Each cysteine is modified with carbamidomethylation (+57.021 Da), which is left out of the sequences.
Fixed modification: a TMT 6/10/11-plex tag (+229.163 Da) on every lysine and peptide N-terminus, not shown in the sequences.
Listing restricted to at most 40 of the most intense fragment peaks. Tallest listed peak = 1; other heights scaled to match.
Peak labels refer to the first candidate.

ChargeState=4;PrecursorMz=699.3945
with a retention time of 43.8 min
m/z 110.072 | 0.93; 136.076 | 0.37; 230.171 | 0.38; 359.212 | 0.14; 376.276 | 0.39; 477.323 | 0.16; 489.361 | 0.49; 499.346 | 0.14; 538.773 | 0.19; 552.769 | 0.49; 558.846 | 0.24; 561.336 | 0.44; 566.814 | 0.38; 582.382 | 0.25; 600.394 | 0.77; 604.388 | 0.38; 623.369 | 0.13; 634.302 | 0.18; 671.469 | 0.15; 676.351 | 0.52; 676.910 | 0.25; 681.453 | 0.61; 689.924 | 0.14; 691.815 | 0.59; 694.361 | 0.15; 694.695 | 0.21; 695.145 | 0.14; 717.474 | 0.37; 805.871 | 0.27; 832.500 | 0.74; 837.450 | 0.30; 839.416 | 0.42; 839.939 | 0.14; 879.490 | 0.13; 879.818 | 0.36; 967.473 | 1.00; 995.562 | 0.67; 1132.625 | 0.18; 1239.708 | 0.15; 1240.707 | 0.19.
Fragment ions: y(1) (376.28); y(7)^2+ (561.34); y(12)^2+ (839.94); b(6)^2+ (558.85); b(7)^2+ (623.37); b(11)^2+ (837.45); whole tag (230.17)
Peptide call: MKGLIDEANQDFTNRINK
Confidence in the match: 60%
Neutral mass: 2793.549 Da
Likely also present: DSPFYQHYDLDLK [z=3] - y(2) (489.36); y(3) (604.39); b(4) (676.35); y(4) (717.47); y(5) (832.50); b(5) (839.42); b(6) (967.47); y(6) (995.56); y(7) (1132.63)

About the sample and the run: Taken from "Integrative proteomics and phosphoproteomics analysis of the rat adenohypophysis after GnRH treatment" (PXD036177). The sample comes from Rattus norvegicus. The enzyme used for digestion was trypsin. Measured on Q Exactive HF (HCD).